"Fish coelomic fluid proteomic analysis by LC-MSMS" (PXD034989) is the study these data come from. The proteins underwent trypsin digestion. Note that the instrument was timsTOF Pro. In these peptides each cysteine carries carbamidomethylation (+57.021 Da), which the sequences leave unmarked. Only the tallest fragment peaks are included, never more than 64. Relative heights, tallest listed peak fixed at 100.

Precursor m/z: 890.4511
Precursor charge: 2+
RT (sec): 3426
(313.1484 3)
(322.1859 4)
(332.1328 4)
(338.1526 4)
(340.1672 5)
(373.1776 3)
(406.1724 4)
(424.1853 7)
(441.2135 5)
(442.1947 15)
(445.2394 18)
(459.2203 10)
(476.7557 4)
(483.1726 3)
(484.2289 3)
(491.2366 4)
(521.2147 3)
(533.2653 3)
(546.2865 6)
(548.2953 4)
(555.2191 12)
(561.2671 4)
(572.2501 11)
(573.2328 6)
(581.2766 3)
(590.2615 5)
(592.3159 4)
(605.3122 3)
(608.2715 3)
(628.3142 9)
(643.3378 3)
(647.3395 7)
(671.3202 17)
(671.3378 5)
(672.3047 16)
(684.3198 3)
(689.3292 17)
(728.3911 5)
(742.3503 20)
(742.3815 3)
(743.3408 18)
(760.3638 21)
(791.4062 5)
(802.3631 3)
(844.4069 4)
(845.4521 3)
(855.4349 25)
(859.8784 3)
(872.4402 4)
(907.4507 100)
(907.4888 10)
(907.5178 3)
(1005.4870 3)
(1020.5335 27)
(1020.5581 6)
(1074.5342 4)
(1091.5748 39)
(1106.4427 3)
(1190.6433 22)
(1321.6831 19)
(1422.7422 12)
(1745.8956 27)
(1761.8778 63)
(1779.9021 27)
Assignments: b4-H2O at 340.1672, b5-H2O at 441.2135, b5-NH3 at 442.1947, y4 at 445.2394, b5 at 459.2203, y5 at 546.2865, b6-H2O at 572.2501, b6-NH3 at 573.2328, b6 at 590.2615, y6 at 647.3395, b7-H2O at 671.3202, b7-NH3 at 672.3047, b7 at 689.3292, b8-H2O at 742.3503, b8-NH3 at 743.3408, b8 at 760.3638, b9-H2O at 855.4349, y8 at 907.4507, y9 at 1020.5335, y10-NH3 at 1074.5342, y10 at 1091.5748, y11 at 1190.6433, y12 at 1321.6831, y13 at 1422.7422, parent at 1779.9021
Peptide matches:
1) QASATMVALPYTTPSNK	99%
Calculated monoisotopic mass: 1778.8873 Da | Intensity explained: 66% | Cleavages seen: 9 of 16 | Neutral mass: 1778.888 Da